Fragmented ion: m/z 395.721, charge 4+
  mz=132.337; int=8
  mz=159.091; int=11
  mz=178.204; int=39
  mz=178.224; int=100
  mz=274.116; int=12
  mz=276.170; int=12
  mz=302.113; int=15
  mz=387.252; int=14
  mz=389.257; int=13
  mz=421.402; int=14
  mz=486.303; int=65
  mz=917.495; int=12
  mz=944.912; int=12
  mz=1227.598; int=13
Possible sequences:
  KFTFGLDWVPK[+114.0429]K - moderate
  KFTFGLDWVPKK[+114.0429] - very weak
The doubt is over which residue is modified.
Labelled peaks, assuming the first: 389.257 (y2 +K[+114.0429]K), 486.303 (y3 +P), 276.170 (b2 +KF), 159.091 (imm(W))

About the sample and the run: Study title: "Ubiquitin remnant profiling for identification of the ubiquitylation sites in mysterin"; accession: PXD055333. The sample material stems from Homo sapiens. The peptides result from digestion with trypsin. The fragmentation method was HCD, and the measurements were made on Orbitrap Fusion Lumos.